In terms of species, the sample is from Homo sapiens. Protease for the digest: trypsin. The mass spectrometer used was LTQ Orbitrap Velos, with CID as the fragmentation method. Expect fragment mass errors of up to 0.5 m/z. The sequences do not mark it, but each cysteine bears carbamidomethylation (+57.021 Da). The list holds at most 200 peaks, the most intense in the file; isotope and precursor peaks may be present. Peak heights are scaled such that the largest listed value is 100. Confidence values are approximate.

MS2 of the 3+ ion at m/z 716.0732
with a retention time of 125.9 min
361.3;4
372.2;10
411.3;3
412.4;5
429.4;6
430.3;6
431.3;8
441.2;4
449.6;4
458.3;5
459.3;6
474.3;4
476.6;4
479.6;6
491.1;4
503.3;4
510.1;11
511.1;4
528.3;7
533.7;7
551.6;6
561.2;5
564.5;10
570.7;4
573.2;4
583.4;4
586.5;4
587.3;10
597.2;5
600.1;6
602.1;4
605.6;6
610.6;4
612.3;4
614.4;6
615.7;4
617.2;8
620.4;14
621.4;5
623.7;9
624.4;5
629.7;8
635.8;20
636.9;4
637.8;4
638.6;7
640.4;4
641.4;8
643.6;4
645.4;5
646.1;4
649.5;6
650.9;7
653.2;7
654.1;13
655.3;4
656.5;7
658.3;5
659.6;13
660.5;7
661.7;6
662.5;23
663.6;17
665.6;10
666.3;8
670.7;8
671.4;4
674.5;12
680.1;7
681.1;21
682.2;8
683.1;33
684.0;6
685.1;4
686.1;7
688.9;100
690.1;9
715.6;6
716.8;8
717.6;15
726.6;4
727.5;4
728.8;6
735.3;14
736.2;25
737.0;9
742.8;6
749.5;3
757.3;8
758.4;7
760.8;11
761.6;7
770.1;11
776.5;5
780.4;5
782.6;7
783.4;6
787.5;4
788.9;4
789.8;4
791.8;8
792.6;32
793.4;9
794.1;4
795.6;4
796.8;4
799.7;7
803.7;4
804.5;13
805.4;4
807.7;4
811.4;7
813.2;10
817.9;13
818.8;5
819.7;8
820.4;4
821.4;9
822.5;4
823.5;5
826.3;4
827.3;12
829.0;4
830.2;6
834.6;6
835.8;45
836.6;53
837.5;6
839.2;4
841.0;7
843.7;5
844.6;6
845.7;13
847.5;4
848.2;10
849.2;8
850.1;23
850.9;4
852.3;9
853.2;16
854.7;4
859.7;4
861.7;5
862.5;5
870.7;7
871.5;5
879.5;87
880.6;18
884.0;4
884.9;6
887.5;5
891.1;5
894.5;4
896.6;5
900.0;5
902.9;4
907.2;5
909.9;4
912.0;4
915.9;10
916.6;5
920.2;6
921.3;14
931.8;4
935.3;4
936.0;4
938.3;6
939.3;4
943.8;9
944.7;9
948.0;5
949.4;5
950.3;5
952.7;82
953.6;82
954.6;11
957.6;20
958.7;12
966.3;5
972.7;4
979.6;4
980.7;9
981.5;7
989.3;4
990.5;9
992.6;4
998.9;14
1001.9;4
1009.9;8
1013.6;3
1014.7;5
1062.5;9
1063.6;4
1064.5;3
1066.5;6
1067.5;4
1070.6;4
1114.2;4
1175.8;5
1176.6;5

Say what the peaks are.
430.3 → y3 +K[Label:2H(4)]FK[Label:2H(4)]
821.4 → y6 +EM[Oxidation]D
662.5 → y11²⁺
736.2 → y12²⁺ +F
792.6 → y13²⁺ +L
835.8 → y14²⁺ +S
879.5 → y15²⁺ +S
952.7 → y16²⁺ +F
998.9 → b17²⁺
372.2 → b3-NH3
850.1 → b15-H2O²⁺
822.5 → y6 iso1

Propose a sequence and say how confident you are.
QLFSSLFSGILK[Label:2H(4)]EM[Oxidation]DK[Label:2H(4)]FK[Label:2H(4)] 99%

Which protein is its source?
DNA-dependent protein kinase catalytic subunit (PRKDC, P78527), residues 2807 to 2824.

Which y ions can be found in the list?
y3, y6, y11, y12, y13, y14, y15 and y16.